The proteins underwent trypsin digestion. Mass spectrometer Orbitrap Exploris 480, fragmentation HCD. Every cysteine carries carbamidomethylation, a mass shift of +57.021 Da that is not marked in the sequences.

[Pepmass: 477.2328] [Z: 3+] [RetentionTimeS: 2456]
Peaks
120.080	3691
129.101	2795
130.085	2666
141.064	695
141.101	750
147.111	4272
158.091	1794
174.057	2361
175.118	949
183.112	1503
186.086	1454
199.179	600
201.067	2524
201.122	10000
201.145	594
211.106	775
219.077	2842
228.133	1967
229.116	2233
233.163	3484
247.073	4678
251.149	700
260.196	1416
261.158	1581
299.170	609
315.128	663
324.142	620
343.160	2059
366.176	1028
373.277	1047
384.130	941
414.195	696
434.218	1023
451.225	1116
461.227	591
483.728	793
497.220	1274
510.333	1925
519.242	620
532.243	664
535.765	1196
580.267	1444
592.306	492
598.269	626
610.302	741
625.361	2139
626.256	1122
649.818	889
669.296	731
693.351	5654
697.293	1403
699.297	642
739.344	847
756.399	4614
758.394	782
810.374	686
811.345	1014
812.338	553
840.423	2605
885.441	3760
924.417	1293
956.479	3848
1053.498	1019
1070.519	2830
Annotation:
ion	m/z
y1 +K	147.111
y2 +I	260.196
y3 +L	373.277
y4 +H	510.333
y5 +D	625.361
y6 +M	756.399
y7 +E	885.441
y8 +A	956.479
y9 +N	1070.519
y9(2+)	535.765
y10(2+) +L	592.306
y11(2+) +D	649.818
b2 +MD	247.073
y1-H2O	129.101
y1-NH3	130.085
y7-H2O(2+)	434.218
y9-NH3	1053.498
a2	219.077
int(LNA)	299.170
int(NAE)	315.128
int(DLN)	343.160
int(DHL)	366.176
int(MDH)	384.130
int(DLNA)	414.195
Leading candidate: MDLNAEMDHLIK (confidence 99%)
Elemental formula: C60H100N16O20S2 | Error: +1.7 ppm | Bond coverage: 11 of 11 | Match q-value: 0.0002 | Observed mass: 1428.677 Da | Residues whose order the peaks leave open: none